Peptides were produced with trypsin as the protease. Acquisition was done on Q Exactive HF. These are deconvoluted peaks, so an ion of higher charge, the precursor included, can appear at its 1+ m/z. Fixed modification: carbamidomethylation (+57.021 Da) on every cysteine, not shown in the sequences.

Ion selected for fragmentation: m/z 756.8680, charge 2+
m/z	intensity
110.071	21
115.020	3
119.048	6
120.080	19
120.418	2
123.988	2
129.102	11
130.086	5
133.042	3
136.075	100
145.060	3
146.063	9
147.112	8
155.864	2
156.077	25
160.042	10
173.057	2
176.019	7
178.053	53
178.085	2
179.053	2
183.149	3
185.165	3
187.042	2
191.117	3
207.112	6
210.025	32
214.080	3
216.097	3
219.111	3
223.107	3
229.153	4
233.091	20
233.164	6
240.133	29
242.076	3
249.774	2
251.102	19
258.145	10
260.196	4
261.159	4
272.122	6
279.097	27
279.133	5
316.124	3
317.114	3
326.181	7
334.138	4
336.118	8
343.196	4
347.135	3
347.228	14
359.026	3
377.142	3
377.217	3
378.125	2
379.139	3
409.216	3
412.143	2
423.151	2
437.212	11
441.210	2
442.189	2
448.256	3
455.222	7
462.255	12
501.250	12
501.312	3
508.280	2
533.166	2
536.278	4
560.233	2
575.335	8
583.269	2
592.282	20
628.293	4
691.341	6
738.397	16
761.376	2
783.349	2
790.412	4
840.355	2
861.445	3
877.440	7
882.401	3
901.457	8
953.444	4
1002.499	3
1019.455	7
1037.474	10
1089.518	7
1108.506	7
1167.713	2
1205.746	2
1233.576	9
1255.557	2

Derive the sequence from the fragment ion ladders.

The neutral mass calculated from the precursor m/z 756.8680 and charge 2+ is 1511.721 Da.

y series read C-terminus first; origin at water plus a proton (19.018):
y1 156.077: +137.059 = H
y3 326.181: +170.104 = possibly A + V, or G + L/I
y4 455.222: +129.041 = E
y5 592.282: +137.060 = H
y6 691.341: +99.059 = V
y7 790.412: +99.071 = V
y8 877.440: +87.028 = S
y9 1037.474: +160.034 = C(+57.02)
y10 1108.506: +71.032 = A
y11 1255.557: +147.051 = F
MH+ - last y ion: 257.17 = an unread stretch

The b ladder begins at 1.007 (a proton) and is read from the N-terminus:
b2 145.060: +144.053 = possibly G + S
b3 258.145: +113.085 = L/I

These steps get as far as <gap 144.053>LFACSVVHE<gap 170.104>H, leaving the gaps open. Mass does not tell L from I, so L stands for either.

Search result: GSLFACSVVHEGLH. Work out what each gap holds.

144.053 Da is GS, whose residues add up to 144.053.
170.104 Da is GL, whose residues add up to 170.106.
The peptide's calculated mass is 1511.719 Da.

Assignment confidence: 0.99
Fragment annotation:
110.07	Imm-H
120.08	Imm-F
133.04	Imm-C(cam)
145.06	b2
156.08	y1
240.13	b3-H2O
258.15	b3
326.18	y3
347.14	int. CSV
379.14	int. FAC
437.21	y4-H2O
455.22	y4
592.28	y5
628.29	y11++
691.34	y6
790.41	y7
877.44	y8
1019.46	y9-H2O
1037.47	y9
1108.51	y10
1255.56	y11